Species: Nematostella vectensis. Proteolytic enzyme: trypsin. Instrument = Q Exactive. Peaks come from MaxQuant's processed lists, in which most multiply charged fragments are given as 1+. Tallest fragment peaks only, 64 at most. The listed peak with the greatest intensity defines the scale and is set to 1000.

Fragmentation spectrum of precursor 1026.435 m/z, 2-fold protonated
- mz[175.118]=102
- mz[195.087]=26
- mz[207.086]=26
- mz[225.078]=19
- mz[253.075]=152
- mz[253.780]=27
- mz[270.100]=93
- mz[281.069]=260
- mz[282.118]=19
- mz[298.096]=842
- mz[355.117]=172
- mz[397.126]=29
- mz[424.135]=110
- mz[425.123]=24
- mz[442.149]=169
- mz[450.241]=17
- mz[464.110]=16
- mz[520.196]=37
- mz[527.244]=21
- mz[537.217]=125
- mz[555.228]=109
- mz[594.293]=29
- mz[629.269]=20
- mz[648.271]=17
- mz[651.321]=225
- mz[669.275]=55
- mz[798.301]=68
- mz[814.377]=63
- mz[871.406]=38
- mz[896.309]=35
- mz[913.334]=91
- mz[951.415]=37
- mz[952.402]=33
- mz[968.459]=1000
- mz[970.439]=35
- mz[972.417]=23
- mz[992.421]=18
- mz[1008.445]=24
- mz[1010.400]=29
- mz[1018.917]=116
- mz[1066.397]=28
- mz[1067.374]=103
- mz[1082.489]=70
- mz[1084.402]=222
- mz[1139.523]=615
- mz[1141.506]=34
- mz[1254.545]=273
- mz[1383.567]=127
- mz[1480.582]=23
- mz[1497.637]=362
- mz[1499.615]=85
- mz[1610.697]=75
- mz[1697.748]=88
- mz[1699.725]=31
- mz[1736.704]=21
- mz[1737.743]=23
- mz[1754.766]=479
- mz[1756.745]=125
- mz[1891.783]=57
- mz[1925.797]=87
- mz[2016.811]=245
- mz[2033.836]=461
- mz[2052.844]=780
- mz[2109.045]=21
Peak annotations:
* 175.118 = y1 +R
* 450.241 = y3 +QF
* 594.293 = y5 +GS
* 651.321 = y6 +G
* 814.377 = y7 +Y
* 871.406 = y8 +G
* 968.459 = y9 +P
* 1082.489 = y10 +N
* 1139.523 = y11 +G
* 1254.545 = y12 +D
* 1383.567 = y13 +E
* 1497.637 = y14 +N
* 1610.697 = y15 +I
* 1697.748 = y16 +S
* 1754.766 = y17 +G
* 298.096 = b2 +C(cam)H
* 355.117 = b3 +G
* 442.149 = b4 +S
* 555.228 = b5 +I
* 669.275 = b6 +N
* 913.334 = b8 +ED
* 1084.402 = b10 +GN
* 951.415 = y9-17
* 1480.582 = y14-17
* 1737.743 = y17-17
* 424.135 = b4-18
* 537.217 = b5-18
* 896.309 = b8-17
* 1066.397 = b10-18
* 1067.374 = b10-17
* 270.100 = a2
* 195.087 = internal HG
* 282.118 = internal HGS
Sequences that fit:
* C(cam)HGSINEDGNPGYGGSQFR (confidence 0.99)
Modified residues: carbamidomethylation on C1; Formula: C84H122N28O31S; Calculated mass: 2050.8552 Da; Explained intensity: 67%; Bond coverage: 15 of 18; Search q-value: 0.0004